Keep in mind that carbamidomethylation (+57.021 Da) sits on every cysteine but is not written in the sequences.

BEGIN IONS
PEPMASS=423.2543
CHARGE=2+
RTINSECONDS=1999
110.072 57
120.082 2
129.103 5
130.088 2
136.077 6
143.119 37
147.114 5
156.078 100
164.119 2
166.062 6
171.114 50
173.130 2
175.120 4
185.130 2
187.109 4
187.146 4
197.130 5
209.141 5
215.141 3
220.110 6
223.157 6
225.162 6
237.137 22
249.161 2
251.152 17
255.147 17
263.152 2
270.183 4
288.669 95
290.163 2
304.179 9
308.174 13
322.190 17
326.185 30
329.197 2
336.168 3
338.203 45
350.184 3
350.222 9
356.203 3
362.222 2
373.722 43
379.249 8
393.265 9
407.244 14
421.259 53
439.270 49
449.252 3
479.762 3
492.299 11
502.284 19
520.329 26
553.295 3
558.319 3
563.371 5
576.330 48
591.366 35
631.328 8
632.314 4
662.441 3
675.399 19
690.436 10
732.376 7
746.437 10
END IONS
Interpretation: VAVHLAVH
Match confidence: confident, 99%
Alternatives: nothing close
Chemical formula: C39H64N12O9 | Precursor error: +2.5 ppm | Share of listed intensity explained: 83% | Protein match: Interleukin-17 receptor C (IL17RC, Q8NAC3) | Species: Homo sapiens | Neutral mass: 844.494 Da | Residues the ladder does not order: none
Identified fragments:
ion	m/z
H immonium	110.072
a2	143.119
y1	156.078
b2	171.114
int LA	185.130
int HL-CO	223.157
y2-H2O	237.137
int HL	251.152
y2	255.147
b3	270.183
y5++	288.669
y3-H2O	308.174
int HLA	322.190
y3	326.185
y6++	338.203
int VHL	350.222
y7++	373.722
a4	379.249
b4	407.244
y4-H2O	421.259
y4	439.270
b5	520.329
a6	563.371
y5	576.330
b6	591.366
a7	662.441
y6	675.399
b7	690.436
y7	746.437

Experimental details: The biological source of the sample is Homo sapiens. Fragmentation: HCD.